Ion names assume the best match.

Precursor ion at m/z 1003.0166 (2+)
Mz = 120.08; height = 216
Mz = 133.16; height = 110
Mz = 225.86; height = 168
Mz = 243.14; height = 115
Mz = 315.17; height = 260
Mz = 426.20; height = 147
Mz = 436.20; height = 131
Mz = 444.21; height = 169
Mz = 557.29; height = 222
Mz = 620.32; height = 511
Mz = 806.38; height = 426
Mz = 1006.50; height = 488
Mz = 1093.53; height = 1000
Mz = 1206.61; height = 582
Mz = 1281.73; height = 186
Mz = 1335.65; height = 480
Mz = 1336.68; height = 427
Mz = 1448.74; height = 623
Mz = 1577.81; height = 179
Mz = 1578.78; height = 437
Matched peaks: y3+ +TC(cam)R = 436.20; y5+ +AI = 620.32; y7+ +AD = 806.38; y9+ +SL = 1006.50; y10+ +S = 1093.53; y11+ +I = 1206.61; y12+ +E = 1335.65; y13+ +L = 1448.74; y14+ +E = 1577.81; b3+ +ISN = 315.17; b5+ +LE = 557.29; int LE = 243.14; int SNLE = 444.21
Putative IDs:
#1 ISNLELEISSLADAITC(cam)R (99%)
Mods: carbamidomethylation on C17
Molecular formula: C84H145N23O31S
Precursor error: -0.6 ppm
Share of listed intensity explained: 75%
Protein: EKC/KEOPS complex subunit TPRKB (LOC101268037, A0A3Q7ESH7)
Residues: 147-164
Organism: Solanum lycopersicum
Measured neutral mass: 2004.019 Da

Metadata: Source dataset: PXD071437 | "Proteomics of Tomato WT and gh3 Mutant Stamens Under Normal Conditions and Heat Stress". The sample was prepared from Solanum lycopersicum. Conditions of this sample: strain: Micro-Tom; material: stamens from 10 mm floral buds. Proteins were cut into peptides with trypsin. Spectrometer: Q Exactive.